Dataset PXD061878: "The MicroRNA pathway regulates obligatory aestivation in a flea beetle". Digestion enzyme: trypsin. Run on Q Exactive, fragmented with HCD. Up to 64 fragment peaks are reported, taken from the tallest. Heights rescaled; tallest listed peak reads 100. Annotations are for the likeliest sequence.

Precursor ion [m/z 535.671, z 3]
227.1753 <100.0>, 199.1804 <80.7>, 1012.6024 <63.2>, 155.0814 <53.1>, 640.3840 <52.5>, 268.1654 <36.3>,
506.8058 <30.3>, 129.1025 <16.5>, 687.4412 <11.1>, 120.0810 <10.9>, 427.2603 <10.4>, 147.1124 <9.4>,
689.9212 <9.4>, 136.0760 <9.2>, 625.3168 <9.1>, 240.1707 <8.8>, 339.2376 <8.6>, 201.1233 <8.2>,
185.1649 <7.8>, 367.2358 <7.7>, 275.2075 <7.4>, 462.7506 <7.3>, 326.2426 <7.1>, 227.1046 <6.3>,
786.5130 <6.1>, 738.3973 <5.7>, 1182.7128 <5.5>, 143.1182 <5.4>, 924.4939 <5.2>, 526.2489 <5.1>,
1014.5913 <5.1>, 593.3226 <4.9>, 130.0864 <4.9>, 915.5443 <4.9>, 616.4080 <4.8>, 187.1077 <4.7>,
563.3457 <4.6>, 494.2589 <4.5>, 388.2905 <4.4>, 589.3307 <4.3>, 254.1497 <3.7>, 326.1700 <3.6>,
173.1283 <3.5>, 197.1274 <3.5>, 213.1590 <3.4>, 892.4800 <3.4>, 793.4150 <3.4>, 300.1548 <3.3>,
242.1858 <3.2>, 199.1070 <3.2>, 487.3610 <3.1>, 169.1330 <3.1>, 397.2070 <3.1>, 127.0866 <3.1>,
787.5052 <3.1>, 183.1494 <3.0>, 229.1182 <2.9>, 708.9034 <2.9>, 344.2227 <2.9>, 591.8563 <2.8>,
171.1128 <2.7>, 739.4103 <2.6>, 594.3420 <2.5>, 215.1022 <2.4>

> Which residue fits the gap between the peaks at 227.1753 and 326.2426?
The residue mass of valine (V) is 99.0684, which matches the gap of 99.0673.

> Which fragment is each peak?
227.1753 b2, 199.1804 a2, 1012.6024 y9, 155.0814 internal-PG, 640.3840 y12²⁺, 268.1654 internal-PGL, 506.8058 y9²⁺, 129.1025 y1-H2O, 687.4412 y6, 427.2603 y12³⁺, 147.1124 y1, 689.9212 y13²⁺, 625.3168 internal-PEVAEV, 201.1233 internal-EV-CO, 185.1649 internal-LV-CO, 367.2358 internal-LVPG, 275.2075 y2, 326.2426 b3, 227.1046 internal-PE, 786.5130 y7, 1182.7128 y11, 143.1182 internal-GL-CO, 526.2489 internal-PEVAE, 130.0864 y1-NH3, 915.5443 y8, 616.4080 y5, 563.3457 y10²⁺, 494.2589 internal-PGLPE, 388.2905 y3, 254.1497 internal-VPG, 326.1700 internal-PEV, 197.1274 internal-VP, 213.1590 internal-LV, 300.1548 internal-EVA, 242.1858 internal-IK, 199.1070 internal-PE-CO, 487.3610 y4, 169.1330 internal-VP-CO, 397.2070 internal-GLPE, 127.0866 internal-PG-CO, 229.1182 internal-EV, 344.2227 y6²⁺, 591.8563 y11²⁺, 171.1128 internal-GL

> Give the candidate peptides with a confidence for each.
LLVPGLPEVAEVIKK
Reliability: 0.99
Competing matches: -